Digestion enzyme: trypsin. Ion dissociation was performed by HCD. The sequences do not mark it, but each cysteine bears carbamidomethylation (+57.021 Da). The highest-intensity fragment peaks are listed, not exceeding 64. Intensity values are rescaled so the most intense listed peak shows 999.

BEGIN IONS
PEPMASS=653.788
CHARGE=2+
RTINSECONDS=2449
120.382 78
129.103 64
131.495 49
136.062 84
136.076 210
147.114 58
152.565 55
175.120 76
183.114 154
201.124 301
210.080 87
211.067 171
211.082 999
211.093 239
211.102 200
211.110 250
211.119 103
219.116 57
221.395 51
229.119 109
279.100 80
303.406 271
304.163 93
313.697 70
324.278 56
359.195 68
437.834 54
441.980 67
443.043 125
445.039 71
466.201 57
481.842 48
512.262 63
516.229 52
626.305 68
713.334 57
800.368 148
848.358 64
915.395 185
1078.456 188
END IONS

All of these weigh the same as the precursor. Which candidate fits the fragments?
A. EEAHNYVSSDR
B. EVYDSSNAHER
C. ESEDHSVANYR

The answer is B, EVYDSSNAHER.

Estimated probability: 99%
Annotation:
mz,ion
136.076,Imm-Y
175.120,y_1
201.124,a_2
211.110,b_2-H2O
229.119,b_2
304.163,y_2
512.262,y_4
626.305,y_5
713.334,y_6
800.368,y_7
915.395,y_8
1078.456,y_9